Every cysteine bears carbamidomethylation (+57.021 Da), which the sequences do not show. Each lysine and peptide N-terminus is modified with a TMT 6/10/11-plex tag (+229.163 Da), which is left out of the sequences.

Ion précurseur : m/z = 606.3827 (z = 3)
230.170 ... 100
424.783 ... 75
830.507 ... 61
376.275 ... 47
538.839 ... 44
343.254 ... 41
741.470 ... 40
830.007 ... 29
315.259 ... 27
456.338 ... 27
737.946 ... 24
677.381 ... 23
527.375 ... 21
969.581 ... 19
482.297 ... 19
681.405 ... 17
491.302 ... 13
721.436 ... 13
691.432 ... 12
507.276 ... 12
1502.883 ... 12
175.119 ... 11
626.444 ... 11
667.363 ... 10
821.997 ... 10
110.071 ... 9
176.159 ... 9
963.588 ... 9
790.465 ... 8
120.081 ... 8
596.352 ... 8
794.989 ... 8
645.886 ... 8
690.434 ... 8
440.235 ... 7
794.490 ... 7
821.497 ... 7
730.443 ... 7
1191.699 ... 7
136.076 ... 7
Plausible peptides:
- IIAVDIN[Deamidated]KDK | 0.99
Precursor error: -0.9 ppm
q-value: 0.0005
Measured neutral mass: 1816.126 Da
Residues the ladder does not order: none
Annotation: 376.275 (y1), 491.302 (y2), 424.783 (y3 2+), 963.588 (y4), 482.297 (y4 2+), 538.839 (y5 2+), 1191.699 (y6), 596.352 (y6 2+), 645.886 (y7 2+), 681.405 (y8 2+), 737.946 (y9 2+), 343.254 (b1), 456.338 (b2), 527.375 (b3), 626.444 (b4), 741.470 (b5), 969.581 (b7), 721.436 (b9 2+), 315.259 (a1), 230.170 (cleaved tag)

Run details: Material from Mus musculus was analysed. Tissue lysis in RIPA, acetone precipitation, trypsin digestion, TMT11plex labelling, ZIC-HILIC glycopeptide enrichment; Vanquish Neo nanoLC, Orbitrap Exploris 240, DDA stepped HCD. Sample details: strain: C57BL/6N; sex: male and female mixed in TMT set. The peptides result from digestion with trypsin. Mass spectrometer Orbitrap Exploris 240, fragmentation HCD.